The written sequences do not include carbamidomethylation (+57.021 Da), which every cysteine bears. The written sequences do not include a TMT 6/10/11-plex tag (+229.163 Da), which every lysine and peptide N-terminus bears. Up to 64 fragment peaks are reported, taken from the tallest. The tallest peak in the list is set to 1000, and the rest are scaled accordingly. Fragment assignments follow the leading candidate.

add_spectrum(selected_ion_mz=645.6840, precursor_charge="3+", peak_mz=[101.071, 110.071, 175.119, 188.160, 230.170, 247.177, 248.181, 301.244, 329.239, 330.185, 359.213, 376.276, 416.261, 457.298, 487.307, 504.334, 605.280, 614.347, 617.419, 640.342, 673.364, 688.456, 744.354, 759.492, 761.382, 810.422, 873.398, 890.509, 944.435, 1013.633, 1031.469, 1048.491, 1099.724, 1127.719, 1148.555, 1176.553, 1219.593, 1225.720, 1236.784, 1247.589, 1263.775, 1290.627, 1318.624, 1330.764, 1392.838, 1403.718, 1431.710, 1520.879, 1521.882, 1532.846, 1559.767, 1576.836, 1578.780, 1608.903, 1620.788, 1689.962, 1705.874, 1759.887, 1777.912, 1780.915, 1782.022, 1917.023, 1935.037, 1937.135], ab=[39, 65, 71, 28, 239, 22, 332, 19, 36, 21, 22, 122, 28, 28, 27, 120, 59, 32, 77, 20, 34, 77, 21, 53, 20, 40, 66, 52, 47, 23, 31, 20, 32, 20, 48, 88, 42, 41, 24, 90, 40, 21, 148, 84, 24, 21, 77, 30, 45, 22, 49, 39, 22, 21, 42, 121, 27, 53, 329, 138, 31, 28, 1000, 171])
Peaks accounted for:
immonium Q: 101.071
tag ion: 230.170
b1: 359.213
y1: 376.276
y2-NH3: 487.307
y2: 504.334
b3: 605.280
y3: 617.419
y4: 688.456
b4-NH3: 744.354
y5: 759.492
b4: 761.382
b5-NH3: 873.398
b6-NH3: 944.435
b7-NH3: 1031.469
b7: 1048.491
a8: 1148.555
b8: 1176.553
a9: 1219.593
b9: 1247.589
a10: 1290.627
b10: 1318.624
y10: 1330.764
a11: 1403.718
b11: 1431.710
b12: 1559.767
y12: 1576.836
precursor: 1935.037
Peptide: EMDREASQAALQK
Certainty: very strong
Could also be: -
PTMs: only the fixed ones
Calculated monoisotopic mass: 1934.0297 Da
Intensity explained: 57%
Backbone bonds with an ion: 9 of 12
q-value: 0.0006
Source protein: Cocaine esterase (CES2, O00748)
Organism: Homo sapiens
Observed mass: 1934.030 Da
Stretches of unproven order: M2-D3, E5-S7

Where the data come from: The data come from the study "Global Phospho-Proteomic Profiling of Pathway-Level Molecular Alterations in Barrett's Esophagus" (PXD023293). The sample was sourced from Homo sapiens. The sample: material: esophageal biopsy; multiplexed: Barrett's esophagus, paired adjacent normal and non-Barrett's control biopsies. Protease: trypsin. Instrument for these spectra: Q Exactive HF-X. The peak lists were processed by MaxQuant, which moves fragments of known charge to their 1+ m/z.